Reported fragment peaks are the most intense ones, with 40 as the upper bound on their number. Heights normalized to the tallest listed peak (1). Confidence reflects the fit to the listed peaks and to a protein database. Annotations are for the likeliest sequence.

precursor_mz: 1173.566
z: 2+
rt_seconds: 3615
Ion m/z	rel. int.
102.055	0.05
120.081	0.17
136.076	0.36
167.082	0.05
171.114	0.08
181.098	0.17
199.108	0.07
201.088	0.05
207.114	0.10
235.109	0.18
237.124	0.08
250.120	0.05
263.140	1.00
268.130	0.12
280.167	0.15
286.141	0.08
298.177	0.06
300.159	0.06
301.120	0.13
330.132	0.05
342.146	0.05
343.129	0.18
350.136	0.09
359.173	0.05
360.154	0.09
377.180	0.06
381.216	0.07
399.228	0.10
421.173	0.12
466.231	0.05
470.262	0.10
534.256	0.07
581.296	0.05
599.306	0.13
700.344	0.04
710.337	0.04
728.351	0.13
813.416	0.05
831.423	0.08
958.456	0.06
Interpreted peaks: [(263.140, "y(2)"), (377.180, "y(3)"), (235.109, "b(2)"), (534.256, "b(5)"), (831.423, "b(8)"), (359.173, "y(3)-H2O"), (360.154, "y(3)-NH3"), (813.416, "b(8)-H2O"), (207.114, "a(2)"), (171.114, "IG internal"), (181.098, "PT-H2O internal"), (199.108, "PT internal"), (201.088, "AE internal"), (268.130, "PST-H2O internal"), (280.167, "PTV-H2O internal"), (286.141, "PST internal"), (298.177, "PTV internal"), (330.132, "AEE internal"), (470.262, "PSTLA internal"), (599.306, "PSTLAE internal"), (102.055, "immonium E"), (120.081, "immonium F"), (136.076, "immonium Y")]
Best candidate: YAIGEPTVPSTLAEEFTYNPF
Reliability: 0.90
Modified residues: none
Explained intensity: 71%
Bonds covered: 5 of 20
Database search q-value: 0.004
Organism: Mus musculus
Termini: one end was not made by the enzyme
Order not shown by the fragments: Y1-A2, I3-E5, P6-V8, P9-Y18, P20-F21

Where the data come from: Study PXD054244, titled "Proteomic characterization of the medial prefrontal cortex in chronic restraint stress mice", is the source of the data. Derived from Mus musculus. Sample details: material: medial prefrontal cortex. Proteins were proteolysed with trypsin. MS/MS acquired on Orbitrap Fusion Lumos.